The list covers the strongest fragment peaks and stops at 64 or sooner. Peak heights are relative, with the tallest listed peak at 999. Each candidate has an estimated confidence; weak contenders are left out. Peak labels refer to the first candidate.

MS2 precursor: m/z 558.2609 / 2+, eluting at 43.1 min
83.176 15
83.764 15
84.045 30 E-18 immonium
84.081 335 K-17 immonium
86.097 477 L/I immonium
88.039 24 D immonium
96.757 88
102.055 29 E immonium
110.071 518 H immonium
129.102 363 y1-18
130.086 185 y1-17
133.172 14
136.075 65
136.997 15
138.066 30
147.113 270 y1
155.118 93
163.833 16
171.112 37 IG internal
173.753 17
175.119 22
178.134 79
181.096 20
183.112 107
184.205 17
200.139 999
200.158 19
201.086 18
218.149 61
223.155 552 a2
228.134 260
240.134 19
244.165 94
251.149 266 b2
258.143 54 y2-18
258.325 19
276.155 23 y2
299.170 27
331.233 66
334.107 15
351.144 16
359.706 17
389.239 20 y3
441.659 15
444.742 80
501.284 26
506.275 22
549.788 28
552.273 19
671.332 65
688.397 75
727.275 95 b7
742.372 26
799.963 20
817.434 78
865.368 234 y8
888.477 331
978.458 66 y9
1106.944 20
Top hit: HIGGC(cam)SDIEK (0.99)
Chemical formula: C45H74N14O17S
Source protein: Glutaredoxin domain-containing protein (TRIADDRAFT_25696, B3RWG2)
Order not shown by the fragments: G3-D7
Likely also present: NIAENKDIAK/2 at m/z 558.31, with y2 218.149; b2 228.134; b3 299.170; y3 331.233; y6 688.397; y8 888.477

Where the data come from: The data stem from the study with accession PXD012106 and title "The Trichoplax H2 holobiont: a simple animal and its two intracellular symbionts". Derived from Trichoplax sp. H2. Metaproteomics of whole Trichoplax H2 animals hosting two intracellular bacterial symbionts. Pooled samples of 10 or 30 individuals were analysed to characterise symbiont physiology. No experimental contrast between conditions is designed. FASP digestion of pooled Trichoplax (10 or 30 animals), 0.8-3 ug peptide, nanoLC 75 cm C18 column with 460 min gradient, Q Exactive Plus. Conditions of this sample: material: whole animals. Proteolysis was carried out with trypsin. Fragmentation mode: HCD.